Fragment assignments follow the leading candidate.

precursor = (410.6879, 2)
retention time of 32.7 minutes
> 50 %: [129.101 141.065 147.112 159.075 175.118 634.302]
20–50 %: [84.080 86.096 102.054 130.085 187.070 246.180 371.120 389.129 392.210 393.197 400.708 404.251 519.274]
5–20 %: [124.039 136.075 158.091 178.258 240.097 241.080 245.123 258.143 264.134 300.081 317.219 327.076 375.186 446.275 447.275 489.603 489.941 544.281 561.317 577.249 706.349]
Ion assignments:
| m/z | ion |
|---|---|
| 147.112 | y1+ +K |
| 246.180 | y2+ +V |
| 317.219 | y3+ +A |
| 404.251 | y4+ +S |
| 519.274 | y5+ +D |
| 634.302 | y6+ +D |
| 187.070 | b2+ +GE |
| 129.101 | y1-H2O+ |
| 130.085 | y1-NH3+ |
| 159.075 | a2+ |
| 258.143 | int(SAV) |
| 389.129 | int(DDSA) |
| 84.080 | imm K-NH3 |
| 102.054 | imm E |
Best hit: GEDDSAVK
Est. probability: 99%
Chemical formula: C32H53N9O16; Calculated monoisotopic mass: 819.3610 Da; Error: +0.3 ppm; Backbone bonds with an ion: 6 of 7; Measured neutral mass: 819.361 Da; Order taken from the database: G1-E2

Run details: Conditions of this sample: organism: Saccharomyces cerevisiae. The digestion used trypsin. Fragmented using HCD.